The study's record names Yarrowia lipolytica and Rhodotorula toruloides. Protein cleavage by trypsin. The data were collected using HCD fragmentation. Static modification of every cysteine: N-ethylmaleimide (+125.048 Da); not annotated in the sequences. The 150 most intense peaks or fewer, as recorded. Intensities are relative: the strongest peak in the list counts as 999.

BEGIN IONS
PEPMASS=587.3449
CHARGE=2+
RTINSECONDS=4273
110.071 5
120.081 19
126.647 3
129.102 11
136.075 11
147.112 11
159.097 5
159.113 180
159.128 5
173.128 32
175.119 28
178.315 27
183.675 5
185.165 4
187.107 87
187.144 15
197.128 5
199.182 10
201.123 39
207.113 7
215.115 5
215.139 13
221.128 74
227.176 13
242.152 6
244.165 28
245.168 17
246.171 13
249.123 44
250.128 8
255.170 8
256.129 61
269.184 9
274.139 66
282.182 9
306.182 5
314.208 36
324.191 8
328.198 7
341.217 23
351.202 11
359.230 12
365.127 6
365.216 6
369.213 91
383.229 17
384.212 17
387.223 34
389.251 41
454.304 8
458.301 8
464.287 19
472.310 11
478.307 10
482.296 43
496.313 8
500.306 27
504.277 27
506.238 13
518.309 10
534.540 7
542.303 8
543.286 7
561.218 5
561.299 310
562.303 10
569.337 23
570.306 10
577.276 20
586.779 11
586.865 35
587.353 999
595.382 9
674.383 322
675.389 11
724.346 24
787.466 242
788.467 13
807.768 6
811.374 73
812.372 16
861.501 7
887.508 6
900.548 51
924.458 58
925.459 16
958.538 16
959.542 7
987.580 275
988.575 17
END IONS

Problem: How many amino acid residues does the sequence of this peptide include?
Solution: Number of residues: 11.

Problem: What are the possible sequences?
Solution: SVSLLLGDTIR
Conf.: 0.99

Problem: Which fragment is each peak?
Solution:
mz,ion
175.12,y1
389.25,y3
504.28,y4
561.30,y5
674.38,y6
787.47,y7
900.55,y8
987.58,y9
187.11,b2
274.14,b3
387.22,b4
500.31,b5
543.29,y5-H2O
256.13,b3-H2O
369.21,b4-H2O
482.30,b5-H2O
595.38,b6-H2O
159.11,a2
359.23,a4
472.31,a5
173.13,int. SL-CO
187.14,int. TI-CO
197.13,int. TI-H2O
199.18,int. LL-CO
201.12,int. SL
215.14,int. TI
227.18,int. LL
314.21,int. SLL
562.30,y5+i
675.39,y6+i
788.47,y7+i
988.58,y9+i

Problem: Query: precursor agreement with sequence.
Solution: That is an error of -1.1 ppm, since the calculated m/z is 587.3455.